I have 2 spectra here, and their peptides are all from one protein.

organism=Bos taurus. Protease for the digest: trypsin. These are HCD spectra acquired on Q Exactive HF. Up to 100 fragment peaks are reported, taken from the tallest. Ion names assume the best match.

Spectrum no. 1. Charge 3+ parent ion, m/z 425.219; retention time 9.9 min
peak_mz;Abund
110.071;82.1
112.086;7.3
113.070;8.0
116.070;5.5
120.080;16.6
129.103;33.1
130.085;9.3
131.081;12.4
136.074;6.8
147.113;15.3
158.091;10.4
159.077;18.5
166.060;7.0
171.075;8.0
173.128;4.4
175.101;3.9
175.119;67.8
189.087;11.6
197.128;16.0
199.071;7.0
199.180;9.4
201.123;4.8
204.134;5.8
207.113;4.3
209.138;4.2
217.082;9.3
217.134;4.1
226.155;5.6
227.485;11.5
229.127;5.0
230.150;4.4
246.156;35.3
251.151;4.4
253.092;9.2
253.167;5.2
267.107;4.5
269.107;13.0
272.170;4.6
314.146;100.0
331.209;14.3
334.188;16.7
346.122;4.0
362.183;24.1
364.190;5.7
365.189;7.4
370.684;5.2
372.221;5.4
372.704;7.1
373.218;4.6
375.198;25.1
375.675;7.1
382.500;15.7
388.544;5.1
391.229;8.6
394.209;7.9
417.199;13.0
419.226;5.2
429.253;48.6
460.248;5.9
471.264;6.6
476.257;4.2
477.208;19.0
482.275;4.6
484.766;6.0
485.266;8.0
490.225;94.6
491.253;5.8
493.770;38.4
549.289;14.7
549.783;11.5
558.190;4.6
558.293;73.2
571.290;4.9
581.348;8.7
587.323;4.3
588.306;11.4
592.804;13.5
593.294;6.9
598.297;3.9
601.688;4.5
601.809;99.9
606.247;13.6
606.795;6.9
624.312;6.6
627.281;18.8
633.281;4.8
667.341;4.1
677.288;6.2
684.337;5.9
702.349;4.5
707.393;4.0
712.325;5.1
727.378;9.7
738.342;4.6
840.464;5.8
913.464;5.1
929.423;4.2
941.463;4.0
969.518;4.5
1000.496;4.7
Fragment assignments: {"imm(R-NH3)": 112.086, "a2": 131.081, "y1-NH3": 158.091, "b2": 159.077, "y1": 175.119, "y3": 331.209, "int(SEE)": 346.122, "y6-NH3++": 364.190, "y6++": 372.704, "precursor-H2O+++": 419.226, "y7++": 429.253, "y4": 460.248, "y8-H2O++": 484.766, "y8-NH3++": 485.266, "y8++": 493.770, "y9-H2O++": 549.289, "y9-NH3++": 549.783, "y9++": 558.293, "y5-NH3": 571.290, "y5": 588.306, "y10-H2O++": 592.804, "y10-NH3++": 593.294, "y10++": 601.809, "y6-NH3": 727.378, "y7-NH3": 840.464, "y8-NH3": 969.518}
Matches: {"ASEELRQEGVR": "confident, 99%"}

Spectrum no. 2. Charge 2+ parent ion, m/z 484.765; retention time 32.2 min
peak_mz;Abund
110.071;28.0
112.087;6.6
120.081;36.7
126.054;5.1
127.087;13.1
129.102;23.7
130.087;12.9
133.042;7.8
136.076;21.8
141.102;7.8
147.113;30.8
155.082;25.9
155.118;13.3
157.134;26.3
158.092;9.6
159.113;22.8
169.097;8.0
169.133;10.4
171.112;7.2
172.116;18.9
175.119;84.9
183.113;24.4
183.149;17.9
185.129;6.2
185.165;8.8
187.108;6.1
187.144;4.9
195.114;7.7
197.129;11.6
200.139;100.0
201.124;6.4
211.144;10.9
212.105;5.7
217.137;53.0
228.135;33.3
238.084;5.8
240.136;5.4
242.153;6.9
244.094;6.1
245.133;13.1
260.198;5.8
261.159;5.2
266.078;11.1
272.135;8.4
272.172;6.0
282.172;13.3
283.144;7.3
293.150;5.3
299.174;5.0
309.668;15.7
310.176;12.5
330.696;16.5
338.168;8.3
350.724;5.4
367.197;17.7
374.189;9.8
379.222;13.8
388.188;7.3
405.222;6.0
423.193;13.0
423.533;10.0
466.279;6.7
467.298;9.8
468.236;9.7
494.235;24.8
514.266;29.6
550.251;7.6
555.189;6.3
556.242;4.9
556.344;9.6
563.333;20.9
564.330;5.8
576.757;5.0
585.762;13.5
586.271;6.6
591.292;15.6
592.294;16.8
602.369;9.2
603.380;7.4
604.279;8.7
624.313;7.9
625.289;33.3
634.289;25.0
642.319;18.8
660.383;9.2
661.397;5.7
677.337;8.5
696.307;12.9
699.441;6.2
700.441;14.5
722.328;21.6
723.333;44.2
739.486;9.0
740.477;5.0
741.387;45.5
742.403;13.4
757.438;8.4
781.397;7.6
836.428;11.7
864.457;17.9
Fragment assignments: {"imm(F)": 120.081, "y1-H2O": 129.102, "y1-NH3": 130.087, "imm(Y)": 136.076, "y1": 147.113, "a2": 200.139, "b2": 228.135, "y2-NH3": 293.150, "y2": 310.176, "y3": 367.197, "y4": 514.266, "y5-NH3": 625.289, "y5": 642.319, "y6": 741.387}
Matches: {"NLVQFGYK": "confident, 99%"}

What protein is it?
Collagen alpha-3(VI) chain (COL6A3, E1BB91).